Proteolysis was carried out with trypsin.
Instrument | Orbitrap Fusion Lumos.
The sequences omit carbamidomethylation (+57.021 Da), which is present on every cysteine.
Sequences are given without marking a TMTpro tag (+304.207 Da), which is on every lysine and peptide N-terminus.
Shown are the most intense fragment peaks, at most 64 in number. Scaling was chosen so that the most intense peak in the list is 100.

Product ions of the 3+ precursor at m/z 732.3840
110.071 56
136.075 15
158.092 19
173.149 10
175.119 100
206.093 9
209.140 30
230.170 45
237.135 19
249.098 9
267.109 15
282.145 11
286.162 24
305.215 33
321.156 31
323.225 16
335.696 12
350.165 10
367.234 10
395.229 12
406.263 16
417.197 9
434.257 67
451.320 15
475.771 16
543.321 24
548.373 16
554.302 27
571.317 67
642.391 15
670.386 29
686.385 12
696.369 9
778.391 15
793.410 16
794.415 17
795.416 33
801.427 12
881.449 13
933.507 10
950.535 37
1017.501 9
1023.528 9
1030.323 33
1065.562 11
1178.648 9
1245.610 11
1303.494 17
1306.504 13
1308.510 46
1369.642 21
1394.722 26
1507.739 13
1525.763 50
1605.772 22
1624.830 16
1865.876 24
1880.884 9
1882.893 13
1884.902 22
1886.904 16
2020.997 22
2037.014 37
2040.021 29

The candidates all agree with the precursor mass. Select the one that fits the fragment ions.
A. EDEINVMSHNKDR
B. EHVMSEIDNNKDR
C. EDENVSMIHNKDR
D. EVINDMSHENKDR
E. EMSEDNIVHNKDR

B, which is EHVMSEIDNNKDR. b and y ions matched in the spectrum: 4 for A, 17 for B, 4 for C, 4 for D and 4 for E.

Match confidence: near certain
Explained peaks:
- imm. H, 110.07
- y1-NH3, 158.09
- y1, 175.12
- internal HV-CO, 209.14
- internal HV, 237.14
- b2++, 286.16
- tag ion, 305.22
- b3++, 335.70
- a1, 406.26
- b1, 434.26
- y5++, 475.77
- a2, 543.32
- b2, 571.32
- a3, 642.39
- b3, 670.39
- b4, 801.43
- y12++, 881.45
- y5-NH3, 933.51
- y5, 950.54
- b6, 1017.50
- y6, 1065.56
- y7, 1178.65
- b8, 1245.61
- y9, 1394.72
- y10-H2O, 1507.74
- y10, 1525.76
- y11, 1624.83